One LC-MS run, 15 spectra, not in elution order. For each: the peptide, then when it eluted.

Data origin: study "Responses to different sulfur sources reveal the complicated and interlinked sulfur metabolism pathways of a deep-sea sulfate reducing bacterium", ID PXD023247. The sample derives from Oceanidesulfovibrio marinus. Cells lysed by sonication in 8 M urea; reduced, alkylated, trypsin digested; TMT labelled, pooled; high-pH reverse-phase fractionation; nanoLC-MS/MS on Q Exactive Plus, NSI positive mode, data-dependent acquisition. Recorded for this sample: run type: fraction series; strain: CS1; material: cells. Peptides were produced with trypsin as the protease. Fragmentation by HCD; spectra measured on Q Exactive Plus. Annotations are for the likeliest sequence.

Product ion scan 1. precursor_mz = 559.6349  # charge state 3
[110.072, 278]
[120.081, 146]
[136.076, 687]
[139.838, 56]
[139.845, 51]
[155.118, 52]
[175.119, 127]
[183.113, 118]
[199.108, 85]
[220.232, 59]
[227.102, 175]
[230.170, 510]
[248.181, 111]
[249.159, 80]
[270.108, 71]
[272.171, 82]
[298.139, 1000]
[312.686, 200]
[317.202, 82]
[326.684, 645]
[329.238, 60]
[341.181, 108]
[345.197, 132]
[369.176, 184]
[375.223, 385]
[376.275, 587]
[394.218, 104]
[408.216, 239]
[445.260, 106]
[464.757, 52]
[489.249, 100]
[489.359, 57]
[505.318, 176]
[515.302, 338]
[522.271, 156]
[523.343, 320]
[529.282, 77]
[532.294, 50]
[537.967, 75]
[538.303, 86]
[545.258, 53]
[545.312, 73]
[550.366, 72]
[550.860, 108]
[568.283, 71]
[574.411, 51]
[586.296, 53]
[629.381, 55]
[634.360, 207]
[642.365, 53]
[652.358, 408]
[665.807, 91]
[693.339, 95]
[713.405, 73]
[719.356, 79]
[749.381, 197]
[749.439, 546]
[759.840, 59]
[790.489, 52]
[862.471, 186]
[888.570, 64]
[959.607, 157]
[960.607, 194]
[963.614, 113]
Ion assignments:
- y1, 376.275
- y2, 505.318
- y3, 634.360
- y4, 749.381
- y5, 862.471
- b3, 515.302
- b4, 652.358
- b4++, 326.684
- b5++, 408.216
- b6++, 464.757
- b7++, 522.271
- imm. H, 110.072
- imm. Y, 136.076
- cleaved tag, 230.170
Likeliest peptide: [+229.1629]-LGDHYLDEEK[+229.1629]
P(correct): 0.99
Recorded at 26.6 min

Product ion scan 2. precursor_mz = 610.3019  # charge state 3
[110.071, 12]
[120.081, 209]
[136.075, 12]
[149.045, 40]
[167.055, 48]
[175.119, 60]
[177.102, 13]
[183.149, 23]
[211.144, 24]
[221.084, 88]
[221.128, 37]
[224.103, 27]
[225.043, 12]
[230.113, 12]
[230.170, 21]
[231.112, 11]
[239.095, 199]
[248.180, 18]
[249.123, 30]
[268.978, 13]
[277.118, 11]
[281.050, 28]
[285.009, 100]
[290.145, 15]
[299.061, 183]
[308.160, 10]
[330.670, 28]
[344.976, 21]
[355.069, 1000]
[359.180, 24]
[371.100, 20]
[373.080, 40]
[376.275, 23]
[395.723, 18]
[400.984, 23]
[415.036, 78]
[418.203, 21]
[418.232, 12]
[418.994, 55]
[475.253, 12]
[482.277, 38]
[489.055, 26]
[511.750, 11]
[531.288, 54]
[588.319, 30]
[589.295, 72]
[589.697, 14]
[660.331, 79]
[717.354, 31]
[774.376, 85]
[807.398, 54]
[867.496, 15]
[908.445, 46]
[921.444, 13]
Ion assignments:
- y1, 175.119
- y2, 290.145
- y3, 418.203
- y4, 531.288
- y5++, 330.670
- y6, 807.398
- y7, 908.445
- b2, 418.232
- b3, 475.253
- b4, 589.295
- b5, 660.331
- b6, 717.354
- b7, 774.376
- b8, 921.444
- imm. F, 120.081
- cleaved tag, 230.170
Likeliest peptide: [+229.1629]-GMGNAGGFTFELQDR
P(correct): 0.99
Recorded at 40.4 min

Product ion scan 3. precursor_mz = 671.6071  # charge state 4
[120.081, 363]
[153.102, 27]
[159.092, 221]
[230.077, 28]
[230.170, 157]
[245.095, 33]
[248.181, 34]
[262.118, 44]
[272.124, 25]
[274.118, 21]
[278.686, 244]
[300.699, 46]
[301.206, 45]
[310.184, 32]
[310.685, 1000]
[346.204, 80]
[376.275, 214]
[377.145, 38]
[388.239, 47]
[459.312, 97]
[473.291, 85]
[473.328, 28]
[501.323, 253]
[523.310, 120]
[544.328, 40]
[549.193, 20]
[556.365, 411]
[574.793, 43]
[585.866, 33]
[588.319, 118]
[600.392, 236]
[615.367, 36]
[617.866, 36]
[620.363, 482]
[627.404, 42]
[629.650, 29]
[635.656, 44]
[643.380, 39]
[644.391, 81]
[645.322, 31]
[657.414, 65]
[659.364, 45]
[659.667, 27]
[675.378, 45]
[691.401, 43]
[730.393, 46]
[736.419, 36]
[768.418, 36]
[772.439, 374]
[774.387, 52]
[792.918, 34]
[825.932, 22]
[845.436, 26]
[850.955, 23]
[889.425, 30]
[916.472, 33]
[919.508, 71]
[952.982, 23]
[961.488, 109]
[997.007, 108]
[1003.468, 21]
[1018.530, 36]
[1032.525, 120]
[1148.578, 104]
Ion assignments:
- y1, 376.275
- y2, 523.310
- y3, 620.363
- y3++, 310.685
- y4, 691.401
- y4++, 346.204
- y7++, 617.866
- y8++, 675.378
- y9++, 768.418
- y10++, 825.932
- y16++++, 574.793
- b1, 301.206
- b2, 388.239
- b3, 501.323
- b4, 600.392
- b5, 657.414
- b6, 772.439
- b7, 919.508
- b9, 1148.578
- b13++, 961.488
- b14++, 997.007
- b15++, 1032.525
- y2-CH4SO, 459.312
- y3-CH4SO, 556.365
- y3-CH4SO++, 278.686
- y4-CH4SO, 627.404
- y7-CH4SO++, 585.866
- y8-CH4SO++, 643.380
- y9-CH4SO++, 736.419
- b13-NH3++, 952.982
- a3, 473.328
- int ND, 230.077
- int PM[+15.9949], 245.095
- int FN, 262.118
- int VGD, 272.124
- int DFN, 377.145
- int DK[+229.1629], 473.291
- int K[+229.1629]DA, 544.328
- int DK[+229.1629]D, 588.319
- int K[+229.1629]DAA, 615.367
- imm. F, 120.081
- imm. W, 159.092
- cleaved tag, 230.170
Likeliest peptide: [+229.1629]-ASLVGDFNDWDK[+229.1629]DAAPM[+15.9949]K[+229.1629]
P(correct): 0.99
Recorded at 43.2 min

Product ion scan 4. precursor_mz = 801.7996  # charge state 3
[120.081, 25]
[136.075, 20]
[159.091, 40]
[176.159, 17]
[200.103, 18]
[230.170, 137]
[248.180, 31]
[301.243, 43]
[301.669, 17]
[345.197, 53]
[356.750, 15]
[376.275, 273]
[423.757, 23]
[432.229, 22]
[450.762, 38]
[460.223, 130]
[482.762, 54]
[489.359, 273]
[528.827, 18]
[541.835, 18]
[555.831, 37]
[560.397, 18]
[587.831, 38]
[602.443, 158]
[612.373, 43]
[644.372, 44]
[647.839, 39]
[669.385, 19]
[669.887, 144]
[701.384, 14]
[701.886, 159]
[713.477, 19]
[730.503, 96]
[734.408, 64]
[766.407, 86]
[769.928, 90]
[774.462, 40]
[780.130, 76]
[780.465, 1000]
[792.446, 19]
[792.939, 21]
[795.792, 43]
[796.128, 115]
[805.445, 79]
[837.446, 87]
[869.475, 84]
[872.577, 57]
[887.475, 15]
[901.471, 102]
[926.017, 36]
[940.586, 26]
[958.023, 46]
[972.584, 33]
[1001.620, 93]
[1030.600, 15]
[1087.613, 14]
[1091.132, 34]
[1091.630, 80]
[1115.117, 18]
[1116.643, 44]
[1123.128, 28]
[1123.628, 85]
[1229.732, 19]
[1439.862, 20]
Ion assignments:
- y1, 376.275
- y2, 489.359
- y3, 602.443
- y4, 730.503
- y6, 872.577
- y7, 1001.620
- y8, 1116.643
- y9, 1229.732
- y11, 1439.862
- y13++, 972.584
- b1, 345.197
- b2, 460.223
- b4++, 482.762
- b6++, 587.831
- b7++, 644.372
- b8++, 701.886
- b9++, 766.407
- b11++, 837.446
- b12++, 901.471
- b13++, 958.023
- y4-NH3, 713.477
- y13-CH4SO++, 940.586
- a2, 432.229
- p-CH4SO+++, 780.465
- p-H2O+++, 795.792
- p-NH3+++, 796.128
- int AQ, 200.103
- cleaved tag, 230.170
Likeliest peptide: [+229.1629]-DDM[+15.9949]K[+229.1629]PILDEAAQIIK[+229.1629]
P(correct): 0.99
Recorded at 51.5 min

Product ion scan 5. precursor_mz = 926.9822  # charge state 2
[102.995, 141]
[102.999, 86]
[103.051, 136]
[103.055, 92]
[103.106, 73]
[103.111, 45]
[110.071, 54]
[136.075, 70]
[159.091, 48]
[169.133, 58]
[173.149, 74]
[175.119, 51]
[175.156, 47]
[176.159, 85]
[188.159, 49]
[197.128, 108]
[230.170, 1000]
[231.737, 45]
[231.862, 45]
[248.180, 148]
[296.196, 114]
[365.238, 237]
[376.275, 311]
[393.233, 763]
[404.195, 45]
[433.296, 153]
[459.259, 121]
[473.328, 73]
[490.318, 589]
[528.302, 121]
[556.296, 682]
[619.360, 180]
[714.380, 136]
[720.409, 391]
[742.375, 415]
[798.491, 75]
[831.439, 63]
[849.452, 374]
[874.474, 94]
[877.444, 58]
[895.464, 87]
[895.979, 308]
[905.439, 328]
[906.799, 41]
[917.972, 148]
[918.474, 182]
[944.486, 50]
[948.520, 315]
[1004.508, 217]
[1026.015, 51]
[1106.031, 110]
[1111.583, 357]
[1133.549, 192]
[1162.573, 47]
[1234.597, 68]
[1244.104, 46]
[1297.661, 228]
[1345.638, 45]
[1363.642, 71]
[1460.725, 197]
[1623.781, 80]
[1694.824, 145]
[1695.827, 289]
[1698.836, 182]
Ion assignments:
- y1, 376.275
- y2, 433.296
- y3, 490.318
- y4, 619.360
- y5, 720.409
- y6, 849.452
- y7, 948.520
- y8, 1111.583
- y9, 1297.661
- y10, 1460.725
- b1, 393.233
- b2, 556.296
- b3, 742.375
- b4, 905.439
- b5, 1004.508
- b6, 1133.549
- b7, 1234.597
- b8, 1363.642
- y6-H2O, 831.439
- b8-H2O, 1345.638
- a1, 365.238
- a2, 528.302
- a3, 714.380
- a4, 877.444
- p-H2O++, 917.972
- imm. Y, 136.075
- imm. W, 159.091
- cleaved tag, 230.170
- p-H2O++ iso1, 918.474
Likeliest peptide: [+229.1629]-YYWYVETEGGK[+229.1629]
P(correct): 0.99
Recorded at 41.3 min

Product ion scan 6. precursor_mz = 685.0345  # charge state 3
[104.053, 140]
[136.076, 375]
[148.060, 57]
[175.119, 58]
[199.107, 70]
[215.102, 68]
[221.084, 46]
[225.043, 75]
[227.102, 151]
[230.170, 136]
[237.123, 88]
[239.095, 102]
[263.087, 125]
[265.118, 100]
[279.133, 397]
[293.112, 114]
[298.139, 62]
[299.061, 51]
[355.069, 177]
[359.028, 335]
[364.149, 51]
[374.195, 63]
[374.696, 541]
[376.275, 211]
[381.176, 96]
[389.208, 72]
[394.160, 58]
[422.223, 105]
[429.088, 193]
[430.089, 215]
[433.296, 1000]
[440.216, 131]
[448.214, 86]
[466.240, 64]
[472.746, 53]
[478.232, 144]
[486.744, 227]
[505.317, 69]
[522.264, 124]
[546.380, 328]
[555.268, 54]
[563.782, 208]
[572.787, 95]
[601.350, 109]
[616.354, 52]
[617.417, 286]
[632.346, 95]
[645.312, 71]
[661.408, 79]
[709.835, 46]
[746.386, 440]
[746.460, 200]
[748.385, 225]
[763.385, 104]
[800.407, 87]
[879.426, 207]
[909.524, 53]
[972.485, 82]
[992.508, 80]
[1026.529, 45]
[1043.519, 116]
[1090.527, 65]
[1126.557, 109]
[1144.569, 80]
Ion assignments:
- y1, 376.275
- y2, 433.296
- y3, 546.380
- y4, 617.417
- y5, 746.460
- y6, 909.524
- b4, 632.346
- b5, 746.386
- b7, 972.485
- b8, 1043.519
- b9, 1144.569
- b9-H2O, 1126.557
- int PEA, 298.139
- int YEA, 364.149
- int TYE, 394.160
- imm. Y, 136.076
- cleaved tag, 230.170
Likeliest peptide: [+229.1629]-VTSDNPEATYEALGK[+229.1629]
P(correct): 0.99
Recorded at 34.9 min

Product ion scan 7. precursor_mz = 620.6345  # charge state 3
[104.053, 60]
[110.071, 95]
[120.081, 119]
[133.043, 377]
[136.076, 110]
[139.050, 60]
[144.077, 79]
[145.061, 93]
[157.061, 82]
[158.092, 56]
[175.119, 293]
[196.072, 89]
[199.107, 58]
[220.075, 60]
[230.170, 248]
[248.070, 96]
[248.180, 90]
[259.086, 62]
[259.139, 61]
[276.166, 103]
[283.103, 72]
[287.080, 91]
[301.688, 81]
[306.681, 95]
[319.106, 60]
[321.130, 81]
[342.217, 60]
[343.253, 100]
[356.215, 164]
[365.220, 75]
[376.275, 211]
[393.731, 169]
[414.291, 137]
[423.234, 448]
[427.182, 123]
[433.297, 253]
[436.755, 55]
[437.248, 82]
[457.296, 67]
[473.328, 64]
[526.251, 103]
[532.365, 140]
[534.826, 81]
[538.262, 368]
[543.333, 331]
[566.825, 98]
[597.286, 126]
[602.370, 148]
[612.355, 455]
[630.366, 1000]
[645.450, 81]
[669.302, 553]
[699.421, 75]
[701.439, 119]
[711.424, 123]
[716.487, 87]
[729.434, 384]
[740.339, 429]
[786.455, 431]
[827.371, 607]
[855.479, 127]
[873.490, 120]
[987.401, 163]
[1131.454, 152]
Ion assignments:
- y1, 175.119
- y2, 276.166
- y3, 423.234
- y4, 538.262
- y5, 669.302
- y6, 740.339
- y7, 827.371
- y8, 987.401
- y10, 1131.454
- b1, 343.253
- b2, 414.291
- b3, 543.333
- b4, 630.366
- b5, 729.434
- b6, 786.455
- b7, 873.490
- y1-NH3, 158.092
- y2-NH3, 259.139
- b4-H2O, 612.355
- b5-H2O, 711.424
- b7-H2O, 855.479
- a4, 602.370
- a5, 701.439
- int GS, 145.061
- int SC[+57.0215]-CO, 220.075
- int SC[+57.0215], 248.070
- int C[+57.0215]SA, 319.106
- imm. M, 104.053
- imm. F, 120.081
- imm. C(cam), 133.043
- cleaved tag, 230.170
Likeliest peptide: [+229.1629]-LAESVGSC[+57.0215]SAMDFTR
P(correct): 0.99
Recorded at 36.0 min

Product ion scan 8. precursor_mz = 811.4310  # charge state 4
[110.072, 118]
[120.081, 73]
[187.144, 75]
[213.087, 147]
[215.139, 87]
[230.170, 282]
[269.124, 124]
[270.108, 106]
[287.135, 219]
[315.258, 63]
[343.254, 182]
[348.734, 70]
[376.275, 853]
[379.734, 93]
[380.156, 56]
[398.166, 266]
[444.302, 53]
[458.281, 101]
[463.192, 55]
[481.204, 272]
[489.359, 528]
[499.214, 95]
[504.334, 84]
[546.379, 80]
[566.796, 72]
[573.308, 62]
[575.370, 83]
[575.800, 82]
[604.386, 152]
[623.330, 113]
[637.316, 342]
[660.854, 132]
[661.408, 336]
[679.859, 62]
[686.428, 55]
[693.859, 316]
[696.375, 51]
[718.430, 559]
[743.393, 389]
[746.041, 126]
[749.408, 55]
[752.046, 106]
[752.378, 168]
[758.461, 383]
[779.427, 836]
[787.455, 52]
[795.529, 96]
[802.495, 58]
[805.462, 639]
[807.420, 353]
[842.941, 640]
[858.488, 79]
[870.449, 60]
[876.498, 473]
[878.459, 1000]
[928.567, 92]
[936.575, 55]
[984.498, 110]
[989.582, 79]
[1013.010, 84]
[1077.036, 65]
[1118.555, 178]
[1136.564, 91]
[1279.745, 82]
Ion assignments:
- y1, 376.275
- y2, 489.359
- y3, 604.386
- y4, 661.408
- y5, 718.430
- y6, 805.462
- y7, 876.498
- y8, 989.582
- b1, 343.254
- b2, 458.281
- b3, 573.308
- b8, 1136.564
- b9++, 637.316
- b10++, 693.859
- b11++, 743.393
- b12++, 807.420
- b13++, 842.941
- b14++, 878.459
- b16++, 984.498
- b17++, 1013.010
- b18++, 1077.036
- y6-H2O, 787.455
- y7-H2O, 858.488
- b8-H2O, 1118.555
- a1, 315.258
- int TL-CO, 187.144
- int PD, 213.087
- int TL, 215.139
- int GQT-H2O, 269.124
- int PDG, 270.108
- int GQT, 287.135
- int PDGQ, 398.166
- int PDGQT, 499.214
- imm. H, 110.072
- imm. F, 120.081
- cleaved tag, 230.170
Likeliest peptide: [+229.1629]-LDDTSIFDHLVQAAPDGQTLASGGDLK[+229.1629]
P(correct): 0.99
Probable co-eluting peptide: [+229.1629]-ITLETFLAQK[+229.1629], charge 2, m/z 811.50; its peaks: b2 444.302, y2 504.334, y3 575.370, b4 686.428, y6 936.575, y9 1279.745
Recorded at 53.7 min

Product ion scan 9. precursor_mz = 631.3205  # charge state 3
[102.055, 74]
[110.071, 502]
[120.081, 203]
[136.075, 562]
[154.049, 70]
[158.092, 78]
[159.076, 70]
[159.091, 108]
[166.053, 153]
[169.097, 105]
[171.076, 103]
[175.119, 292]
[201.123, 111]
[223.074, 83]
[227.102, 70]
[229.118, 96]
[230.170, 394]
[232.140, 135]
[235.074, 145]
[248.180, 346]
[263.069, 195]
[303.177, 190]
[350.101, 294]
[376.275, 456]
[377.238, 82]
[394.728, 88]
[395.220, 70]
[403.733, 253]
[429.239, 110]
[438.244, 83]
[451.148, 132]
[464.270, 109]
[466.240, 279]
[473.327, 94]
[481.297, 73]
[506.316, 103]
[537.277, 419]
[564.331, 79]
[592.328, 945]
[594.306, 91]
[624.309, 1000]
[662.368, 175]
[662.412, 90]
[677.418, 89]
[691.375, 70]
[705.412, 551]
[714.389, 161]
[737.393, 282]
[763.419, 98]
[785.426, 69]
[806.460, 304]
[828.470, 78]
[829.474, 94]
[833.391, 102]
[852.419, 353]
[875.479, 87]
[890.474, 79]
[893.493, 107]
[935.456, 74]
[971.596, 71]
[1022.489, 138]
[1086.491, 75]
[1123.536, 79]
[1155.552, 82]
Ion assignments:
- y1, 175.119
- y2, 232.140
- y3, 303.177
- y4, 466.240
- y5, 537.277
- y6, 624.309
- y7, 737.393
- y8, 852.419
- y10, 1086.491
- b1, 377.238
- b2, 464.270
- b3, 592.328
- b4, 705.412
- b5, 806.460
- b6, 893.493
- b8, 1155.552
- y1-NH3, 158.092
- y9-CH4SO, 935.456
- y10-CH4SO, 1022.489
- y11-CH4SO, 1123.536
- b6-H2O, 875.479
- a3, 564.331
- a4, 677.418
- int SA, 159.076
- int LS, 201.123
- int DL, 229.118
- int SM[+15.9949], 235.074
- int M[+15.9949]D, 263.069
- int SM[+15.9949]D, 350.101
- int TSM[+15.9949]D, 451.148
- imm. F, 120.081
- imm. Y, 136.075
- cleaved tag, 230.170
Likeliest peptide: [+229.1629]-FSQITSM[+15.9949]DLSAYAGR
P(correct): 0.99
Recorded at 39.0 min

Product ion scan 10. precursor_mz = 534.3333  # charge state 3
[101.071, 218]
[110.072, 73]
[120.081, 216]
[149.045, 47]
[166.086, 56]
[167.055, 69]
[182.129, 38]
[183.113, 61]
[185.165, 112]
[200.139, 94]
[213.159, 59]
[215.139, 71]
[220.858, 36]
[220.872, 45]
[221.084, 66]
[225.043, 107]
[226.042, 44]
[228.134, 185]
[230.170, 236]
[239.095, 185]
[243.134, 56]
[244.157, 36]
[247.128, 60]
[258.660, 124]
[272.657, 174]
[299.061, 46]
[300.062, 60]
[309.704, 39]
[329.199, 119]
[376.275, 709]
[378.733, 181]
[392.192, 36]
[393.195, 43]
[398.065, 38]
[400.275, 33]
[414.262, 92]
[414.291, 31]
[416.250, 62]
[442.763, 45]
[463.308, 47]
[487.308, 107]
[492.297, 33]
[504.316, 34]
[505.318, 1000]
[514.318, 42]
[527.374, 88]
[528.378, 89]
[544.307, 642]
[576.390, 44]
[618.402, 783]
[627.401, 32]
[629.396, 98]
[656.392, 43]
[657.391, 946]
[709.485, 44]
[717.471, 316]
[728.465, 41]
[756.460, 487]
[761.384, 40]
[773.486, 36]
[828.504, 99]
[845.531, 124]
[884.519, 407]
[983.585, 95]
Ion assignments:
- y1, 376.275
- y2, 505.318
- y3, 618.402
- y3++, 309.704
- y4, 717.471
- y5, 845.531
- b1, 416.250
- b2, 544.307
- b3, 657.391
- b4, 756.460
- b5, 884.519
- b6, 983.585
- y2-H2O, 487.308
- y2-H2O++, 244.157
- y5-NH3, 828.504
- y5-H2O++, 414.262
- a3, 629.396
- a4, 728.465
- int LV-CO, 185.165
- int VQ-CO, 200.139
- int LV, 213.159
- int LE-CO, 215.139
- int VQ, 228.134
- int LE, 243.134
- imm. Q, 101.071
- cleaved tag, 230.170
Likeliest peptide: [+229.1629]-WQLVQVLEK[+229.1629]
P(correct): 0.99
Recorded at 53.6 min

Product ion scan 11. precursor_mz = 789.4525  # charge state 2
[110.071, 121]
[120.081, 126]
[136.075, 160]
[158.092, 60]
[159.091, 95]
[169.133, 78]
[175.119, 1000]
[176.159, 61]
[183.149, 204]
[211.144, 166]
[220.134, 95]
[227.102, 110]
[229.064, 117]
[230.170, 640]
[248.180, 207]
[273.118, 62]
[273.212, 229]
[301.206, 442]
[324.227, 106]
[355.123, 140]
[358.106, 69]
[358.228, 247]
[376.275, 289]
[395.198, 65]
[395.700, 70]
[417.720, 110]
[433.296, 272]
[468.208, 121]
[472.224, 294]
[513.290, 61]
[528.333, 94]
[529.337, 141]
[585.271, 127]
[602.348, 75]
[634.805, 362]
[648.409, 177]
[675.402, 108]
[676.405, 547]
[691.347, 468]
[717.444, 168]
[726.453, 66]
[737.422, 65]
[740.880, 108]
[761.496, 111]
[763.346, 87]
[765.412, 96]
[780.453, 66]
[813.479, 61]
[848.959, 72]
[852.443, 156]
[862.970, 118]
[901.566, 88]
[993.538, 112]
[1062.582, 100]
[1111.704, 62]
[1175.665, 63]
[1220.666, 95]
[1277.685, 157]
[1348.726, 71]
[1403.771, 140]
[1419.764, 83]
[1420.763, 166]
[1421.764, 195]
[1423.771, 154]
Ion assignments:
- y1, 175.119
- y6, 726.453
- y7, 813.479
- y10, 1220.666
- y11, 1277.685
- b1, 301.206
- b2, 358.228
- b4, 602.348
- b5, 765.412
- b6, 852.443
- b8, 1062.582
- b9, 1175.665
- b11, 1403.771
- y1-NH3, 158.092
- y2-NH3, 273.118
- a1, 273.212
- int PLL, 324.227
- imm. F, 120.081
- imm. Y, 136.075
- cleaved tag, 230.170
Likeliest peptide: [+229.1629]-AGPFYSPLLLDR
P(correct): 0.99
Recorded at 50.1 min

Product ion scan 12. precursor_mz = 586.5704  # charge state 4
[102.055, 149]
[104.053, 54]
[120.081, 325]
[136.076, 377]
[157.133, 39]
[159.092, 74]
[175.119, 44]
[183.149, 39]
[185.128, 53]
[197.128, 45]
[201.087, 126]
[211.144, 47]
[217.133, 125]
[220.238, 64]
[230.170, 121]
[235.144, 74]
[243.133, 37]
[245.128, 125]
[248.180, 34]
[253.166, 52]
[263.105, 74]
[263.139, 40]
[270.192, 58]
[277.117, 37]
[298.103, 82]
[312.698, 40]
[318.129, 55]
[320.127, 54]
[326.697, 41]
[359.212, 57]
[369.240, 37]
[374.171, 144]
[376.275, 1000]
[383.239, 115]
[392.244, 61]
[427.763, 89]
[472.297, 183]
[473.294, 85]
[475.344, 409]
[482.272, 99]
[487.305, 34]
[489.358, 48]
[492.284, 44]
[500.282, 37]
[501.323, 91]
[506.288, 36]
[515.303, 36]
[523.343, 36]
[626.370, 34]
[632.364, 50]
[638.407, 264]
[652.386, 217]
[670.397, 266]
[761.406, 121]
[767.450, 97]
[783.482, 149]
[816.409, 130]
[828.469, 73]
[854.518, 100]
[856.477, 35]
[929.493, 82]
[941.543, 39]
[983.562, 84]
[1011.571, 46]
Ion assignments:
- y1, 376.275
- y2, 475.344
- y3, 638.407
- y4, 767.450
- y6, 1011.571
- y6++, 506.288
- b1, 359.212
- b2, 472.297
- b4, 670.397
- b5, 783.482
- b6, 854.518
- b7, 983.562
- b4-H2O, 652.386
- int LA-CO, 157.133
- int LP-CO, 183.149
- int LA, 185.128
- int AE, 201.087
- int LP, 211.144
- int PF-CO, 217.133
- int YV-CO, 235.144
- int PF, 245.128
- int FD, 263.105
- int YV, 263.139
- int EF, 277.117
- int PFE, 374.171
- imm. E, 102.055
- imm. F, 120.081
- imm. Y, 136.076
- cleaved tag, 230.170
Likeliest peptide: [+229.1629]-ELPTLAEFDSPFEYVK[+229.1629]
P(correct): 0.99
Recorded at 57.0 min

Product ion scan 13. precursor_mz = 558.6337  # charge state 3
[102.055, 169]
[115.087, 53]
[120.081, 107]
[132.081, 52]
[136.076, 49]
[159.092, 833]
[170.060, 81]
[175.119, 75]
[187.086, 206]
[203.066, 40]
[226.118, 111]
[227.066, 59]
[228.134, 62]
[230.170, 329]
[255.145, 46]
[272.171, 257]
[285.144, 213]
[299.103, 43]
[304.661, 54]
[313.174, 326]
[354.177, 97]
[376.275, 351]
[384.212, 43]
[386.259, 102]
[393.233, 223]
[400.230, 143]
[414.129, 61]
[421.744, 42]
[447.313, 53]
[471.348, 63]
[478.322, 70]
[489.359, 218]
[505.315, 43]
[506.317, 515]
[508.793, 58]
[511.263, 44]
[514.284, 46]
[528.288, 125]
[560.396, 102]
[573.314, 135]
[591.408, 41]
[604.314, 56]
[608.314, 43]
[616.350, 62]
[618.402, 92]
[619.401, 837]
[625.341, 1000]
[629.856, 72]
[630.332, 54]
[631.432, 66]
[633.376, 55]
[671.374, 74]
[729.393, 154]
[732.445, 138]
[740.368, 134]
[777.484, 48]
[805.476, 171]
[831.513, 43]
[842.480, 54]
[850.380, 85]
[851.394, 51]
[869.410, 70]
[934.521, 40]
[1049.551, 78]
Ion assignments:
- y1, 175.119
- y2, 272.171
- y3, 400.230
- y4, 528.288
- y5, 625.341
- y5++, 313.174
- y6, 740.368
- y7, 869.410
- b1, 393.233
- b2, 506.317
- b3, 619.401
- b4, 805.476
- b5, 934.521
- b6, 1049.551
- y2-NH3, 255.145
- y4-NH3, 511.263
- y5-NH3, 608.314
- y5-NH3++, 304.661
- y7-H2O, 851.394
- a2, 478.322
- a3, 591.408
- a4, 777.484
- int PQ, 226.118
- int PQQ, 354.177
- imm. E, 102.055
- imm. Y, 136.076
- imm. W, 159.092
- cleaved tag, 230.170
Likeliest peptide: [+229.1629]-YILWEDPQQPR
P(correct): 0.99
Recorded at 42.3 min

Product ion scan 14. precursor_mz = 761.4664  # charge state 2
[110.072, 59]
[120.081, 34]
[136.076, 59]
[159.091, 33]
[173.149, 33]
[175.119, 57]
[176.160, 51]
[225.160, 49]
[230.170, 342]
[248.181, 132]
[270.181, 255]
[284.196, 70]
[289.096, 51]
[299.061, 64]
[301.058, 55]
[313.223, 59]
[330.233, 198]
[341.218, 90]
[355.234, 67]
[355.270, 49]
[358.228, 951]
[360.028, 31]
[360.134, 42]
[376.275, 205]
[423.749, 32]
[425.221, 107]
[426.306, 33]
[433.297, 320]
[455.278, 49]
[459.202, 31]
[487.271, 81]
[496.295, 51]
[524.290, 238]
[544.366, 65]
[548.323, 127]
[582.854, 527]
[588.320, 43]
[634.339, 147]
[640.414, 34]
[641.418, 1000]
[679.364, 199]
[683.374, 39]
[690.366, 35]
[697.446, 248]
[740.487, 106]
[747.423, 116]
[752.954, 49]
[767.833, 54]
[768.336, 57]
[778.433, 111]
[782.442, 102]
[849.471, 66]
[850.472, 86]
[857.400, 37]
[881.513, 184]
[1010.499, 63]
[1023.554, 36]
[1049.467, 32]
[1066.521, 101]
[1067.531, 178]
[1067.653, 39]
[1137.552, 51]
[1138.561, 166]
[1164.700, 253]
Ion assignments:
- y1, 376.275
- y3, 544.366
- y4, 641.418
- y5, 740.487
- y8, 1067.653
- y9, 1164.700
- y9++, 582.854
- b1, 358.228
- b2, 455.278
- b4, 683.374
- b5, 782.442
- b6, 881.513
- a1, 330.233
- p-NH3++, 752.954
- int PPMV, 425.221
- int PPMVV, 524.290
- cleaved tag, 230.170
Likeliest peptide: [+229.1629]-QPPMVVPPAK[+229.1629]
P(correct): 0.99
Recorded at 35.0 min

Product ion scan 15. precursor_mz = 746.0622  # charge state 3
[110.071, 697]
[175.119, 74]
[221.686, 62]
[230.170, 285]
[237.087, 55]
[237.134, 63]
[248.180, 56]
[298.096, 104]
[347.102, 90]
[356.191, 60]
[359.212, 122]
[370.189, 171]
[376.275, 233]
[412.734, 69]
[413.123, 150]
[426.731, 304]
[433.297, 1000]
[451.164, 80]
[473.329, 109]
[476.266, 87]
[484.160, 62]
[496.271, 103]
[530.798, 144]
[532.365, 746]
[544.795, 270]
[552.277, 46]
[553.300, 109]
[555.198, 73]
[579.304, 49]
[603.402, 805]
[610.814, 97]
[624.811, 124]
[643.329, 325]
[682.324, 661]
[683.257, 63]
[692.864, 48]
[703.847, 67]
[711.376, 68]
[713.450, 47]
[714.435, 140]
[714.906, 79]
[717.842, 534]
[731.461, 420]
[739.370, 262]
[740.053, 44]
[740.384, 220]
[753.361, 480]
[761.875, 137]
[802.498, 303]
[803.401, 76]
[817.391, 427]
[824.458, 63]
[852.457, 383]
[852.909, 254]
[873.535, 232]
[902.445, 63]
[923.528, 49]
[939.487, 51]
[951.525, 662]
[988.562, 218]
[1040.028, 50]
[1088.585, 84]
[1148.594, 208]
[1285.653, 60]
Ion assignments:
- y1, 376.275
- y2, 433.297
- y3, 532.365
- y4, 603.402
- y5, 731.461
- y6, 802.498
- y7, 873.535
- y8, 988.562
- y9, 1148.594
- y10, 1285.653
- y10++, 643.329
- y11++, 692.864
- y15++, 939.487
- b1, 359.212
- b2, 496.271
- b4, 739.370
- b4++, 370.189
- b5, 852.457
- b5++, 426.731
- b6, 951.525
- b6++, 476.266
- b7, 1088.585
- b7++, 544.795
- b8++, 624.811
- b9++, 682.324
- b10++, 717.842
- b11++, 753.361
- b12++, 817.391
- b13++, 852.909
- b14++, 902.445
- y5-NH3, 714.435
- a4, 711.376
- a5, 824.458
- a6, 923.528
- p-H2O+++, 740.053
- p-NH3+++, 740.384
- int VH, 237.134
- int HC[+57.0215], 298.096
- int C[+57.0215]DA, 347.102
- int QAVG, 356.191
- int HC[+57.0215]D, 413.123
- int HC[+57.0215]DA, 484.160
- imm. H, 110.071
- cleaved tag, 230.170
Likeliest peptide: [+229.1629]-EHGWLVHC[+57.0215]DAAQAVGK[+229.1629]
P(correct): 0.99
Recorded at 26.9 min